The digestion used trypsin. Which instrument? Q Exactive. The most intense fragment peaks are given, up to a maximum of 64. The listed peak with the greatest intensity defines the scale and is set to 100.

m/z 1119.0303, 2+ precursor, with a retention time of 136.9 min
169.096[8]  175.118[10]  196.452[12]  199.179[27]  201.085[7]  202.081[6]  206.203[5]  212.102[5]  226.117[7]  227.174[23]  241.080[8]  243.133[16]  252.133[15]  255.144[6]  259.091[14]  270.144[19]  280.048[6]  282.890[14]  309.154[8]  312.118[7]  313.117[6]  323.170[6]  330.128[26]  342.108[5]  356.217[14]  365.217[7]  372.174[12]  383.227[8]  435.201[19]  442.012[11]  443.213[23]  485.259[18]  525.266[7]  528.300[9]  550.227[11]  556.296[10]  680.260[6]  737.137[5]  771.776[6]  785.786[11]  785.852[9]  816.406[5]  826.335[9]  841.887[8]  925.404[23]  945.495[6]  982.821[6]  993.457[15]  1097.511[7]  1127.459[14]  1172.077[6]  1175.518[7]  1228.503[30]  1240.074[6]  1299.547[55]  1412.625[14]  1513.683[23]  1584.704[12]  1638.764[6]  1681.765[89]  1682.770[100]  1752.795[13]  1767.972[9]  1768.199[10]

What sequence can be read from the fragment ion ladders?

The precursor ion (m/z 1119.0303, charge 2+) has a neutral mass of 2236.046 Da.

In the y series, reading runs from the C-terminus and begins at water plus a proton (19.018):
y1 175.118: +156.100 = R
y3 435.201: +260.083 = a gap that fits E + M (order open)
y4 550.227: +115.026 = D
y6 826.335: +276.108 = a gap that fits E + F (order open)
y7 925.404: +99.069 = V
y9 1127.459: +202.055 = a gap that fits D + S (order open)
y10 1228.503: +101.044 = T
y11 1299.547: +71.044 = A
y12 1412.625: +113.078 = L/I
y13 1513.683: +101.058 = T
y14 1584.704: +71.021 = A
y15 1681.765: +97.061 = P
y16 1752.795: +71.030 = A
Beyond the last y ion, up to the whole peptide (MH+): 484.26 = a stretch that the mass alone does not identify

From a start of one proton (1.007), the b ions read from the N-terminal end:
b2 227.174: +226.167 = maybe L/I + L/I
b3 356.217: +129.043 = E
b4 485.259: +129.042 = E
b5 556.296: +71.037 = A

So far the sequence reads [226.167 Da]EEAPATLAT[202.055 Da]V[276.108 Da]D[260.083 Da]R, with masses in place of the unread parts. L stands for leucine or isoleucine, which have the same mass.

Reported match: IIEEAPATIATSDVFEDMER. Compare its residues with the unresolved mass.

226.167 Da is II, whose residues add up to 226.168.
202.055 Da is SD, whose residues add up to 202.059.
276.108 Da is FE, whose residues add up to 276.111.
260.083 Da is ME, whose residues add up to 260.083.
Its calculated mass is 2236.057 Da, and the precursor gives 2236.046.

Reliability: confident, 99%
Fragment ions:
int(AP) 169.096
y1 175.118
a2 199.179
int(EA) 201.085
b2 227.174
int(EE-18) 241.080
int(IE) 243.133
int(PAT-18) 252.133
int(EE) 259.091
int(PAT) 270.144
int(EEA-18) 312.118
int(EEA) 330.128
b3 356.217
int(IEE) 372.174
int(PATI) 383.227
y3 435.201
int(IEEA) 443.213
b4 485.259
a5 528.300
y4 550.227
b5 556.296
y6 826.335
y7 925.404
y9 1127.459
y10 1228.503
y11 1299.547
y12 1412.625
y13 1513.683
y14 1584.704
y15 1681.765
y15 iso1 1682.770
y16 1752.795